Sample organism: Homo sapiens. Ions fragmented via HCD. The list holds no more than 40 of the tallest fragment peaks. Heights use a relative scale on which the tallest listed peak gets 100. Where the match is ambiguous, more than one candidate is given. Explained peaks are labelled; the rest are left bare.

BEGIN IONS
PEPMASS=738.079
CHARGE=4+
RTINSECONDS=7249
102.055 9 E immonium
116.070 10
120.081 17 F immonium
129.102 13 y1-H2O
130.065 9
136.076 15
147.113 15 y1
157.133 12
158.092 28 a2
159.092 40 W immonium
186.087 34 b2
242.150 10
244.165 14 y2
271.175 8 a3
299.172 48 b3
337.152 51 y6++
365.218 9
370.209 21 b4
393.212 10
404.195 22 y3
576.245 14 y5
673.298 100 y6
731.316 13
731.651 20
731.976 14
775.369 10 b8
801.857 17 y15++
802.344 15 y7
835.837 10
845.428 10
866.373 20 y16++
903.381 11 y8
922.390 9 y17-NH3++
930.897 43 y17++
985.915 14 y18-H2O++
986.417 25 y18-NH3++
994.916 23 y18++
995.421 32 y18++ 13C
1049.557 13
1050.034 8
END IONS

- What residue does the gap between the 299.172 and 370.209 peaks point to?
  A residue mass of 71.037, that of alanine (A), matches the observed gap of 71.037.

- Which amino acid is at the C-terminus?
  Lysine, written K.

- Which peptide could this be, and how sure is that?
    NALAFGNSWQEETRPGC[+57.0215]GATEPGDC[+57.0215]PK - very high, 99%

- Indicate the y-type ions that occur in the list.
  y1, y2, y3, y5, y6, y7, y8, y15, y16, y17 and y18.

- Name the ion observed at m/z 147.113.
  Assignment for m/z 147.113: y1, i.e. the last residue (K), charge 1+.

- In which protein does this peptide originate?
  IgGFc-binding protein (FCGBP, Q9Y6R7), residues 1024 to 1050.